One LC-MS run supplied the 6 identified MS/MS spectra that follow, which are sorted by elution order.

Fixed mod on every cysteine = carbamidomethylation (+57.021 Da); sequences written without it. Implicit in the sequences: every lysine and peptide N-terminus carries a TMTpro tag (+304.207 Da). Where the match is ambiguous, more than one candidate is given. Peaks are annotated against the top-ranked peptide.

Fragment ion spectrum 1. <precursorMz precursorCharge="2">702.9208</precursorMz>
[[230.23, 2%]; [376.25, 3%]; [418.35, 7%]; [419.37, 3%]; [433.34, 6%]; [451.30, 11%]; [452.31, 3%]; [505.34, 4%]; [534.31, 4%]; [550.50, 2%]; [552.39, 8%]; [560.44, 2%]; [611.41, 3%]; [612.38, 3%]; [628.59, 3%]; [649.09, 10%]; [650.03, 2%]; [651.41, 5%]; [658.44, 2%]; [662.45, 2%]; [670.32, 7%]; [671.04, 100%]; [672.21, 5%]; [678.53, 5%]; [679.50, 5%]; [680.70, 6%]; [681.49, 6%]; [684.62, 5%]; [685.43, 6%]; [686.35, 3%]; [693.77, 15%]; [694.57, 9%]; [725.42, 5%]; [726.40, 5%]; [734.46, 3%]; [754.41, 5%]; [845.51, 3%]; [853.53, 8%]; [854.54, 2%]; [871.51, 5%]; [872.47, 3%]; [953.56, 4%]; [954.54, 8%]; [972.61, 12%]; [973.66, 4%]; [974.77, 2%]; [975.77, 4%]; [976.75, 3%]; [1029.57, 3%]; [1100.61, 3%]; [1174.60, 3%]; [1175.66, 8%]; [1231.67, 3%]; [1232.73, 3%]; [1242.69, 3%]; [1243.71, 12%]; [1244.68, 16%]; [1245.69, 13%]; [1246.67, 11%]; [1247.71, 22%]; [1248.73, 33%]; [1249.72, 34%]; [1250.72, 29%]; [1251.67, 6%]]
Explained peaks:
451.30 y1+
452.31 y1+ isotope
534.31 b2+
552.39 y2+
651.41 y3+
693.77 precursor-H2O++
726.40 a4+
754.41 b4+
853.53 b5+
871.51 y5+
872.47 y5+ isotope
954.54 b6+
972.61 y6+
973.66 y6+ isotope
Likeliest peptide: QTGYVTK
How sure: probable, 90%

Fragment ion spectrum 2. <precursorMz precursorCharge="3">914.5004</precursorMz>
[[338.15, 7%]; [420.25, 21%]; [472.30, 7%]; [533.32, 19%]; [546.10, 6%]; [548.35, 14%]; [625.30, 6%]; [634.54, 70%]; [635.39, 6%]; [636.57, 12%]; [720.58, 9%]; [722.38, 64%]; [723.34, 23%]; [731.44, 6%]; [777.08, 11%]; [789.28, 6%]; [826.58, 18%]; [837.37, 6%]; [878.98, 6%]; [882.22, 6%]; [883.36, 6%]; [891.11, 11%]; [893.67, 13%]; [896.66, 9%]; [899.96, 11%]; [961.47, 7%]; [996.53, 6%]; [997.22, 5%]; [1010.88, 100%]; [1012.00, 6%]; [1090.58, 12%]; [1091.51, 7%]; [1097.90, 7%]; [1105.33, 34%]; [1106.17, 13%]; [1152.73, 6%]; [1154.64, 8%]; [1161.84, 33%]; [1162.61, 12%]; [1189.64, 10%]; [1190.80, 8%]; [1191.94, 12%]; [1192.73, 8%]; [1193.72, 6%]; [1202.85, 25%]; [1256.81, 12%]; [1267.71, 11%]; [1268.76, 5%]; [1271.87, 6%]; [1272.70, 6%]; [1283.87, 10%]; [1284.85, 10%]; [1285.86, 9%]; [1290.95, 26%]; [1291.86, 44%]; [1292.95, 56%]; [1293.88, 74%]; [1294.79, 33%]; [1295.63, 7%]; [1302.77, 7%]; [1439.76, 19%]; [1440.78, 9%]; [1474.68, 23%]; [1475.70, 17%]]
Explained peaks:
338.15 y2+
420.25 b1+
533.32 b2+
625.30 y5+
634.54 y8++
720.58 y10++
722.38 y6+
723.34 y6+ isotope
731.44 b4+
777.08 y11++
826.58 y12++
882.22 y13-H2O++
891.11 y13++
961.47 b6+
997.22 y15-H2O++
1010.88 b13++
1090.58 b7+
1091.51 b7+ isotope
1105.33 y17++
1152.73 y18-H2O++
1154.64 y7+
1161.84 y18++
1189.64 b8+
1190.80 b8+ isotope
1202.85 b17++
1267.71 y8+
1268.76 y8+ isotope
1302.77 b9+
1439.76 y10+
1440.78 y10+ isotope
1474.68 b11+
1475.70 b11+ isotope
Likeliest peptide: DIPTTEEVIGDLKPGTEYR
How sure: confident, 99%

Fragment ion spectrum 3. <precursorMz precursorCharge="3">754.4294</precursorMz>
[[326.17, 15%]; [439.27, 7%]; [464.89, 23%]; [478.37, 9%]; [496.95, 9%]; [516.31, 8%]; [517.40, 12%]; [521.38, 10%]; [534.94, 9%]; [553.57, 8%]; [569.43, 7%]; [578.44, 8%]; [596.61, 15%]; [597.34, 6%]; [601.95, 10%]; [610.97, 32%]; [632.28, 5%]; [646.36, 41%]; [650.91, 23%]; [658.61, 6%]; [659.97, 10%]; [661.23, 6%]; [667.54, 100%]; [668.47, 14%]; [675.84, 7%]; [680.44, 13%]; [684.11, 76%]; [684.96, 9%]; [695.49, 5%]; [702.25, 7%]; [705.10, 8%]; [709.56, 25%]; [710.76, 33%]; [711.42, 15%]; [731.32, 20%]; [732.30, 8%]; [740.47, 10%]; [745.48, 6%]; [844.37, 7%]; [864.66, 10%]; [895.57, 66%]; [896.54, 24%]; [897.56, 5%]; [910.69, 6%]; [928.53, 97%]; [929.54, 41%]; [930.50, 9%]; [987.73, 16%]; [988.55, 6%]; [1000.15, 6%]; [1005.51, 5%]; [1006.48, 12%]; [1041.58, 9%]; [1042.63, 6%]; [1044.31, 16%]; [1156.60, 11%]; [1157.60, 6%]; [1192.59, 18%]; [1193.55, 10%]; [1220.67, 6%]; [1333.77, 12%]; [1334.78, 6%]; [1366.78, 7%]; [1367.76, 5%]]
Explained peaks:
464.89 y8++
496.95 b6++
516.31 y4+
517.40 b2+
521.38 y9++
553.57 b7++
597.34 y5-H2O+
601.95 b8-H2O++
610.97 b8++
658.61 b9-H2O++
667.54 b9++
680.44 b3+
684.11 y12++
864.66 b13-H2O++ or y15-NH3++
895.57 b5+
896.54 b5+ isotope
928.53 y8+
929.54 y8+ isotope
987.73 b15++
1041.58 y9+
1042.63 y9+ isotope
1044.31 b16++
1156.60 y10+
1157.60 y10+ isotope
1220.67 b8+
1333.77 b9+
1334.78 b9+ isotope
1366.78 y12+
1367.76 y12+ isotope
Likeliest peptide: LVYSQPLDLPESVEVIR
How sure: confident, 99%

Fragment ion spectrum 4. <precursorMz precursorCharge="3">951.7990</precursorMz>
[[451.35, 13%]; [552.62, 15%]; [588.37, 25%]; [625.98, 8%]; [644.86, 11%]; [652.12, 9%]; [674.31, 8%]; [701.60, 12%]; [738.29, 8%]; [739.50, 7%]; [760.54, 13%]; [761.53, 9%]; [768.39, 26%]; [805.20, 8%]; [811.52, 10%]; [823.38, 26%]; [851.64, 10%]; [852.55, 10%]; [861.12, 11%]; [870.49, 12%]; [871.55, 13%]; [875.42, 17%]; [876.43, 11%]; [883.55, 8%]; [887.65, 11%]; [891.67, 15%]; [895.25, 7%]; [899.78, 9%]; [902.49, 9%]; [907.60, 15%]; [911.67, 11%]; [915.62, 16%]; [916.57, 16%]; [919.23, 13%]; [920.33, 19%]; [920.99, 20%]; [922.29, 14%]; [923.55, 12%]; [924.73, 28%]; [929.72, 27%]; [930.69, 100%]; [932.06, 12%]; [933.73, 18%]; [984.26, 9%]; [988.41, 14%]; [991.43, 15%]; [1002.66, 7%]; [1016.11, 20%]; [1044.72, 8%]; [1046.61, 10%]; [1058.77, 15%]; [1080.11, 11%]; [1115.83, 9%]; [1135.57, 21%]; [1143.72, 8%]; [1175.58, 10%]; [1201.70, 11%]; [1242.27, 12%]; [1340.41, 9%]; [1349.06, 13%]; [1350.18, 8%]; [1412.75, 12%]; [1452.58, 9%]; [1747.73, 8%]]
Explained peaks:
625.98 y10++
674.31 y11-H2O++
738.29 y6+
823.38 b4+
875.42 y7+ or y15++
920.33 b5+
932.06 y16++
933.73 b14++
988.41 y8+
991.43 b6+
1016.11 y18++
1058.77 b16++
1115.83 b17++
1175.58 b8+
1340.41 b21++
1452.58 y12+
Likeliest peptide: NECDPALALLSDYVLHNSNTM[Oxidation]R
How sure: confident, 99%

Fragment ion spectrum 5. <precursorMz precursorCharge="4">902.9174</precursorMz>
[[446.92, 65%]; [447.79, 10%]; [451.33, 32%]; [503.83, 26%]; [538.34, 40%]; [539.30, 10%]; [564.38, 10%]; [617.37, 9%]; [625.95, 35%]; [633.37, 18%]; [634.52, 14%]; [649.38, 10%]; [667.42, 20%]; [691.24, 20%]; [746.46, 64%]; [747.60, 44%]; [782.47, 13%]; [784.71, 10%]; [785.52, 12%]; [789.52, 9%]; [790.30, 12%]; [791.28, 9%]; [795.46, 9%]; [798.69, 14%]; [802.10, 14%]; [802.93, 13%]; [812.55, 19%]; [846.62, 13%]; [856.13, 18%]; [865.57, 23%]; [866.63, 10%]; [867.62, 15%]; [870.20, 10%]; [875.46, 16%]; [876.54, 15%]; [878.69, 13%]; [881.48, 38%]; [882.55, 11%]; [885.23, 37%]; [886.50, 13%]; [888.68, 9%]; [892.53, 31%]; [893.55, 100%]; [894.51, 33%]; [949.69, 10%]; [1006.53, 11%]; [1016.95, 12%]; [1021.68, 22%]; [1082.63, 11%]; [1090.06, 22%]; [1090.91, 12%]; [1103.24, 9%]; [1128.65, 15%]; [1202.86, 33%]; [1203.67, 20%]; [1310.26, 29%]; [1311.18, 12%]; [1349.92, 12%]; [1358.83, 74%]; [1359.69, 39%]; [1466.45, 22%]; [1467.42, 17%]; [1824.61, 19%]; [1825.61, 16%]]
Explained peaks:
446.92 y5++
451.33 y1+
503.83 y6++
538.34 y2+
539.30 y2+ isotope
625.95 y8++
633.37 b3+
649.38 y3-H2O+
667.42 y3+
746.46 b4+
795.46 y4+
798.69 y11++
856.13 y12++
865.57 a5+
875.46 y5-NH3+ or b5-H2O+
892.53 y5+
893.55 b5+
894.51 b5+ isotope
1006.53 y6+
1021.68 y15++
1103.24 y16++
1310.26 y20++
1358.83 y21++
Likeliest peptide: AWALFPPSDDYDDTDDDDPFNPQESK
How sure: confident, 99%

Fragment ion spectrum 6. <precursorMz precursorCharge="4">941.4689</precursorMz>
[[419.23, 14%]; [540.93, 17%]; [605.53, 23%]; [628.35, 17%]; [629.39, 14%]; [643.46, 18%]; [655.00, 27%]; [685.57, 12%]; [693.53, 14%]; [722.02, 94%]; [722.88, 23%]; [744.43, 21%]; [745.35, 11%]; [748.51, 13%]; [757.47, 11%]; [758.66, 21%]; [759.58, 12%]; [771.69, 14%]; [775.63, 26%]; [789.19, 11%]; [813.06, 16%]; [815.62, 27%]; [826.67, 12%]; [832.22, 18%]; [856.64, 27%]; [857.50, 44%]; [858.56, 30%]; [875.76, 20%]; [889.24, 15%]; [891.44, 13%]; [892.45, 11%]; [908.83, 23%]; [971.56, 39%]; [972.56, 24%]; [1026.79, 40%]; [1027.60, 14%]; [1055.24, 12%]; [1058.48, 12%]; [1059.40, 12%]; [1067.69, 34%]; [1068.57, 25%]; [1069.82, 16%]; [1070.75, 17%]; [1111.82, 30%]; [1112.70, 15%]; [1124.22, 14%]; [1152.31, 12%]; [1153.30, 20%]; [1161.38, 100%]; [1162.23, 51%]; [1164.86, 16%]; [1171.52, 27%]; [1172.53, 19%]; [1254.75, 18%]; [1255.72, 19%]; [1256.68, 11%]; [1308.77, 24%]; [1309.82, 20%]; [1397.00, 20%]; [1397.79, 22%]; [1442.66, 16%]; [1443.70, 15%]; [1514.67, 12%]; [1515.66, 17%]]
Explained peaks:
419.23 b1+
628.35 y5+
693.53 y12++
722.02 y13++
744.43 b4+
745.35 b4+ isotope
757.47 y6+
856.64 y16++
857.50 b5+
858.56 b5+ isotope
971.56 b6+
972.56 b6+ isotope
1026.79 b15++
1055.24 b16++
1067.69 y19++
1111.82 b17++
1124.22 y20++
1152.31 b18-H2O++
1161.38 b18++
1254.75 b9+
1397.00 y25++
1442.66 y13+
1443.70 y13+ isotope
Likeliest peptide: NPLDINPSVDFLFDCGLVGPEDVSTEQDLPR
How sure: confident, 99%

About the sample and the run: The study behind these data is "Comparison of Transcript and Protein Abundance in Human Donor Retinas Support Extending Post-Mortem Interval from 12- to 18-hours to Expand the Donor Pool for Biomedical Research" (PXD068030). Sample species: Homo sapiens. Experimental condition: material: retina (macular punch inferior to fovea); mixed in multiplex: post-mortem interval 12 h and 18 h, 7 donors; fraction: high pH fraction 26% acetonitrile. The protease used was trypsin. Instrument = Orbitrap Eclipse; fragmentation = CID. Fragments were measured at unit resolution, so match them within 0.5 m/z.